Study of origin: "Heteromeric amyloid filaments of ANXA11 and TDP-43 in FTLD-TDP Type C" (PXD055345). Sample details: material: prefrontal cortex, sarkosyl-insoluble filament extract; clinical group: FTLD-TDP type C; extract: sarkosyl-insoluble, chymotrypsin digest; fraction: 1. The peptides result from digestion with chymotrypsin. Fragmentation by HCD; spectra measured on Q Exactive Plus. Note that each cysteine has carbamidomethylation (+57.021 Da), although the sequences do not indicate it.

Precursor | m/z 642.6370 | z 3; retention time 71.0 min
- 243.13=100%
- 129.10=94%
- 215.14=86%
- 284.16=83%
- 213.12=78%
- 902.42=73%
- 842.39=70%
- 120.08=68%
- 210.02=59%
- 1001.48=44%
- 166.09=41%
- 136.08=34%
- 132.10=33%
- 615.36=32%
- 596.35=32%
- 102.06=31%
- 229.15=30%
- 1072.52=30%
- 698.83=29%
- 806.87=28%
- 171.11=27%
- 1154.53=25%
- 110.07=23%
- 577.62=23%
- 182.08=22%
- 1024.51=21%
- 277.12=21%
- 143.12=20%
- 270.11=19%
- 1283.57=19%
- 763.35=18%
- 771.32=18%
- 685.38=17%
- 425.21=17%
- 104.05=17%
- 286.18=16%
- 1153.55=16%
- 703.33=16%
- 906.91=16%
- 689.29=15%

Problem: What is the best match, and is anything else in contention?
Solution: LEASEIEDEEEKVSRY
Certainty: 99%

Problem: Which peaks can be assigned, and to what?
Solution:
243.13 → b2
215.14 → a2
842.39 → y14 2+
136.08 → immonium Y
102.06 → immonium E
698.83 → y11 2+
806.87 → y13 2+
1154.53 → y9
182.08 → y1
1283.57 → y10
763.35 → y12 2+
425.21 → y3
286.18 → a3
906.91 → y15 2+

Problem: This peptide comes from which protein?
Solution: Arf-GAP with Rho-GAP domain, ANK repeat and PH domain-containing protein 1 (ARAP1, Q96P48), residues 1052 to 1067.

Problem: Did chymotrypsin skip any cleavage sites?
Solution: The peptide has 1, after L1.